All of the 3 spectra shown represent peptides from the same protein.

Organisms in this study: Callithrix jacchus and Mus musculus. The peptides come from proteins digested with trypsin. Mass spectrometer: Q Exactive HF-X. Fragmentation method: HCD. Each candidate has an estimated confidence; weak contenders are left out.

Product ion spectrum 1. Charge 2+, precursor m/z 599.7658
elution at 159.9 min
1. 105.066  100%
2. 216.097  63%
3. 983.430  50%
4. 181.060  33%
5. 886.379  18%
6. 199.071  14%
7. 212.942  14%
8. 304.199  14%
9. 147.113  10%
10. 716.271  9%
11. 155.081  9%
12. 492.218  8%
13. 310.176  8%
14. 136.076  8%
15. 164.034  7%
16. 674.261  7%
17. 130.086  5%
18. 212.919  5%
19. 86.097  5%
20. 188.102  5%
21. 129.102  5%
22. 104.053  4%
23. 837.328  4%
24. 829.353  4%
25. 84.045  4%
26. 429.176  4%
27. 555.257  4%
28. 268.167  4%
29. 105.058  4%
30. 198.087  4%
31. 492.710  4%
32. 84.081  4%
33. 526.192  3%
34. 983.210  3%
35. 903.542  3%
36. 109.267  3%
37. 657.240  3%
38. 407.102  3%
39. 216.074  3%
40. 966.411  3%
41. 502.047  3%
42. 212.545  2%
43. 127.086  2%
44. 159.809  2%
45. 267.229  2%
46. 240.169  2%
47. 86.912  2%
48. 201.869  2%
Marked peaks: 84.045 (imm Q-NH3), 84.081 (imm K-NH3), 86.097 (imm L/I), 104.053 (imm M), 127.086 (internal PG-CO), 129.102 (y1-H2O+), 130.086 (y1-NH3+), 136.076 (imm Y), 147.113 (y1+), 155.081 (internal PG), 188.102 (a2+), 198.087 (b2-H2O+), 199.071 (b2-NH3+), 216.097 (b2+), 268.167 (internal PGL), 310.176 (y2+), 407.102 (internal C[+58.0055]NM), 429.176 (internal PGLC[+58.0055]), 492.218 (y8++), 555.257 (y4+), 674.261 (internal PGLC[+58.0055]NM), 716.271 (y5+), 829.353 (y6+), 886.379 (y7+), 966.411 (y8-NH3+), 983.430 (y8+)
Potential peptides: {"SQPGLC[+58.0055]NMYK": 0.99}

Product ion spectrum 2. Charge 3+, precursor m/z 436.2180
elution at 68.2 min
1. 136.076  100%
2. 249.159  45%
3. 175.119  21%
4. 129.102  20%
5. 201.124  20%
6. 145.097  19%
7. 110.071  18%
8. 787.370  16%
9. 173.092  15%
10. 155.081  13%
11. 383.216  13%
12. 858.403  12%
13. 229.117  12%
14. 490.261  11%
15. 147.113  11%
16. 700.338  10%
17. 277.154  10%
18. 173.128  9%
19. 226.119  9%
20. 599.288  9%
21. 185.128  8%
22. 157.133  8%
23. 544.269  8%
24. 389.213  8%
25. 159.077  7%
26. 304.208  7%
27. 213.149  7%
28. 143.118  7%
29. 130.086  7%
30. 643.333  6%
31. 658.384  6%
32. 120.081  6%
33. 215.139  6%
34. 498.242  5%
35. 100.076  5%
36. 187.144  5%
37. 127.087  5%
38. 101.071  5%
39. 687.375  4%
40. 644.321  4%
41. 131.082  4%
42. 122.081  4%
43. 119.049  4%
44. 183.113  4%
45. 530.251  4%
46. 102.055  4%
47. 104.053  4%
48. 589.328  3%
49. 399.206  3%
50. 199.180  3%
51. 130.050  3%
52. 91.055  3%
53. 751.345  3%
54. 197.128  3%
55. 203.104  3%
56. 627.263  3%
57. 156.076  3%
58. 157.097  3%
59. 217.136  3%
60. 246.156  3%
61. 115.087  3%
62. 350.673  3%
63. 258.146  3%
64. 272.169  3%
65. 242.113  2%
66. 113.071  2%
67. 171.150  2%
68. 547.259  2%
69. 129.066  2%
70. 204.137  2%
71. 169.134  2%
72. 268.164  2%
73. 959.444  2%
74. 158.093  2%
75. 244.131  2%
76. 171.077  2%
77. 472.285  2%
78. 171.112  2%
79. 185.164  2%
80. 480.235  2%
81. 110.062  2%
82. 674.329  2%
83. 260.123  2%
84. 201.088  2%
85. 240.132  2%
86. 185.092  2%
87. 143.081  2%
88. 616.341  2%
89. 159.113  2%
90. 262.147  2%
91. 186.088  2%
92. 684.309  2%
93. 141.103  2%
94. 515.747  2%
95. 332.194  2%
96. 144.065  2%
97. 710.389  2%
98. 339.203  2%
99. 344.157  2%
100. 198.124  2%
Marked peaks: 110.071 (imm H), 131.082 (internal AS-CO), 136.076 (imm Y), 145.097 (internal AT-CO), 155.081 (internal AT-H2O), 157.133 (internal LA-CO), 158.093 (y1-NH3+), 159.077 (internal AS), 173.092 (internal AT), 175.119 (y1+), 185.092 (internal TT-H2O), 185.128 (internal LA), 203.104 (internal TT), 226.119 (internal ATA-H2O), 242.113 (internal TAS-H2O), 244.131 (internal ATA), 246.156 (y2+), 249.159 (a2+), 260.123 (internal TAS), 277.154 (b2+), 350.673 (y6++), 383.216 (y3+), 480.235 (y9++), 498.242 (y4+), 515.747 (y10++), 599.288 (y5+), 700.338 (y6+), 787.370 (y7+), 858.403 (y8+), 959.444 (y9+)
Potential peptides: {"YLATASTTDHAR": 0.99}

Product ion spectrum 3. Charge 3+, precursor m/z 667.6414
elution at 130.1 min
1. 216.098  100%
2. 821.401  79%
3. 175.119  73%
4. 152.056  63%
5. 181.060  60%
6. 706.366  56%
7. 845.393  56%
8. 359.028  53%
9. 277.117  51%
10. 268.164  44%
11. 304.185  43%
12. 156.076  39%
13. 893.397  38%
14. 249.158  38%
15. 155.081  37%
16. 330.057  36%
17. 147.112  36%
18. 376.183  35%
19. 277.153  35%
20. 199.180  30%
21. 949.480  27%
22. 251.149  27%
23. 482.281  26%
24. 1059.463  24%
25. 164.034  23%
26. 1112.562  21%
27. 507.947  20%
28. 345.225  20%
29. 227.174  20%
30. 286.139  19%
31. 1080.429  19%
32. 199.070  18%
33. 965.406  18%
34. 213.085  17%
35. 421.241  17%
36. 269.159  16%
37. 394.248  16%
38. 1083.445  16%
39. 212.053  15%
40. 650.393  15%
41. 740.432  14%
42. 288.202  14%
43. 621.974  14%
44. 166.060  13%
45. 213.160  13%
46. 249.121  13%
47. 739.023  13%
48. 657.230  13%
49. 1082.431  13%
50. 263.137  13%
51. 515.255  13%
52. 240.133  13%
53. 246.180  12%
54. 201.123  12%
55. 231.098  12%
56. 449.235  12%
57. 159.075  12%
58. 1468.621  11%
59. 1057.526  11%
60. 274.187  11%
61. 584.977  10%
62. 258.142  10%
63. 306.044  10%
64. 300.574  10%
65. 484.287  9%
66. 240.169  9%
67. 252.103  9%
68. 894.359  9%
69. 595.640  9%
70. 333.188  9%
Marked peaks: 175.119 (y1+), 199.070 (b2-NH3+), 216.098 (b2+), 268.164 (internal PGL), 274.187 (y2+), 345.225 (y3+), 482.281 (y4+), 706.366 (y6+), 821.401 (y7+), 893.397 (y15++), 949.480 (y8+), 1112.562 (y9+)
Potential peptides: {"SQPGLC[+58.0055]NMYKDSHHAVR": 0.99}

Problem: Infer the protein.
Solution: Myelin basic protein (MBP, A0A5F4WE24, Callithrix jacchus).

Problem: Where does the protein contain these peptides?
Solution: YLATASTTDHAR (148-159), SQPGLCNMYK (209-218), SQPGLCNMYKDSHHAVR (209-225).

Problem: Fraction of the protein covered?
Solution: Sequence coverage is 7% (29 of 429 residues).